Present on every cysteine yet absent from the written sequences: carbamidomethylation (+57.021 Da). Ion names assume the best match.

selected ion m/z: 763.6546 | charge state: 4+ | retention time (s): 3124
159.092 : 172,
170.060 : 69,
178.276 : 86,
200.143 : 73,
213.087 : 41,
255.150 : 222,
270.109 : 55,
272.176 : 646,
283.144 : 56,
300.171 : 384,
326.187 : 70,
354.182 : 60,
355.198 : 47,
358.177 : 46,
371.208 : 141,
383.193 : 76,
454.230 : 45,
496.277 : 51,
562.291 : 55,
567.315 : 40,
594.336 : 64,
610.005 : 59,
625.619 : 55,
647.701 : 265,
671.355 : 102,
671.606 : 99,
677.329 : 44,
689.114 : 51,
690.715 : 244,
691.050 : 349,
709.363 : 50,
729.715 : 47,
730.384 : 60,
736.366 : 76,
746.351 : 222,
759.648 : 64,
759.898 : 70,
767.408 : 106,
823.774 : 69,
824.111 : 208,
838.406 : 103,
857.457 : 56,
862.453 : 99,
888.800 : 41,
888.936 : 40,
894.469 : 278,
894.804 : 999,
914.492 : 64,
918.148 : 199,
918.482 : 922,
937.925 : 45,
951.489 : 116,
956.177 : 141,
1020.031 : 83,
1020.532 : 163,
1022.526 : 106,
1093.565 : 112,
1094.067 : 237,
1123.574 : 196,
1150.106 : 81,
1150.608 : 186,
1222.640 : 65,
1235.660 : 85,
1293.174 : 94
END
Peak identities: 159.092 is imm W; 270.109 is internal PDG; 272.176 is a2+; 300.171 is b2+; 371.208 is b3+; 383.193 is internal PDGL; 496.277 is internal PDGLI; 562.291 is y9++; 594.336 is y4+; 709.363 is y5+; 823.774 is y21+++; 838.406 is y6+; 894.469 is y23+++; 918.148 is y24+++; 951.489 is y7+; 1020.031 is y17++; 1020.532 is y17++ iso1; 1022.526 is y8+; 1093.565 is y18++; 1094.067 is y18++ iso1; 1123.574 is y9+; 1150.106 is y19++; 1150.608 is y19++ iso1; 1222.640 is y10+
ID: WLAPDGLIFPDRATLYVTAIEDRQYK - 99%
Modifications: none; Chemical formula: C142H215N35O40; Theoretical neutral mass: 3050.5866 Da; Error: +0.9 ppm; Share of listed intensity explained: 40%; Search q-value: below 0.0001; Precursor neutral mass: 3050.589 Da; Residues the ladder does not order: W1-L2, P4-D5, G6-L7, P10-Y16, R23-K26

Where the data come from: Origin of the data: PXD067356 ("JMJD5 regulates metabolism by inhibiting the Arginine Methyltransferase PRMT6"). The study's record names Homo sapiens and Mus musculus. The sample: genotype: JMJD5 catalytically dead mutant. Digestion: trypsin. Spectra were acquired by HCD fragmentation; the instrument was Orbitrap Fusion Lumos.